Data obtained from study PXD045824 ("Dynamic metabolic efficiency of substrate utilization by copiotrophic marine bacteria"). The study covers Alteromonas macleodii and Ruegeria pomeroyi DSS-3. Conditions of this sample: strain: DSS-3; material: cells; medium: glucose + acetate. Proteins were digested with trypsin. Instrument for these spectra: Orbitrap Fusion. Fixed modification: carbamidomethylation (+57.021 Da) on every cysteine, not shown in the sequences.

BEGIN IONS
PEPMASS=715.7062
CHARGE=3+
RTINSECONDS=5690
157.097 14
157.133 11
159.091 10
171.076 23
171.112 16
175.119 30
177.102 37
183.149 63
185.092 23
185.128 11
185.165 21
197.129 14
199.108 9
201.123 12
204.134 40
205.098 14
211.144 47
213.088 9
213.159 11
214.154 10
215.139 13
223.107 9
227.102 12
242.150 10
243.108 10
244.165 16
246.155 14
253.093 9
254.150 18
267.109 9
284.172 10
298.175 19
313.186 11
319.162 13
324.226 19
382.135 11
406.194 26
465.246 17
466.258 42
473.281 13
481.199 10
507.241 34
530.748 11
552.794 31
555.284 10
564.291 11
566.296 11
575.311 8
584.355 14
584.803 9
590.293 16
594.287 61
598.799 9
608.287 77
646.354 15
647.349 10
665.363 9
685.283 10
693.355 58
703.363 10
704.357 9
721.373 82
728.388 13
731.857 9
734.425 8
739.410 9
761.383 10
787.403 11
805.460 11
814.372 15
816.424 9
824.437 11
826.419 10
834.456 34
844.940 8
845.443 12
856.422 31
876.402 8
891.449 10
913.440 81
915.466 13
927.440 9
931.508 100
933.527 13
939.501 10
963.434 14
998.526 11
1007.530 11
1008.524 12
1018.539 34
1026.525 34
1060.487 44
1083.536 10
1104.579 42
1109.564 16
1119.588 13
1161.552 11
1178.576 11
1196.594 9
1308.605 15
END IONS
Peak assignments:
204.134 y2+
319.162 y3+
406.194 y4+
507.241 y5+
608.287 y6+
721.373 y7+
834.456 y8+
931.508 y9+
466.258 y9++
1018.539 y10+
1119.588 y11+
213.159 b2+
465.246 b4+
594.287 b5+
693.355 b6+
856.422 b7+
913.440 b8+
1026.525 b9+
564.291 b10++
703.363 y7-H2O+
1109.564 b10-H2O+
555.284 b10-H2O++
1196.594 b11-H2O+
598.799 b11-H2O++
185.165 a2+
566.296 a5+
665.363 a6+
998.526 a9+
157.097 internal SP-CO
171.112 internal GL
183.149 internal PL-CO
185.092 internal SP
197.129 internal LT-H2O
211.144 internal PL
215.139 internal LT
253.093 internal DH
267.109 internal HE
298.175 internal SPL
324.226 internal PLL
382.135 internal DHE
Best match: VIDHEVYGLTSPLLTTSDGK (confident)
Modified residues: none | Elemental formula: C95H153N23O33 | Calculated monoisotopic mass: 2144.1001 Da | Intensity explained: 59% | Protein: Tyrosine--tRNA ligase (tyrS, Q5LQK5) | Measured neutral mass: 2144.097 Da | Residues the ladder does not order: V1-I2, D3-H4, G19-K20
Probably mixed in: QIALANQVFTPSDDAVTEAR/3 at m/z 716.03, with y1+ 175.119, b2+ 242.150, y2+ 246.155, b3+ 313.186, y5+ 575.311, y6+ 646.354, b7+ 739.410, y7+ 761.383, y8+ 876.402, y9+ 963.434, y10+ 1060.487, y12+ 1308.605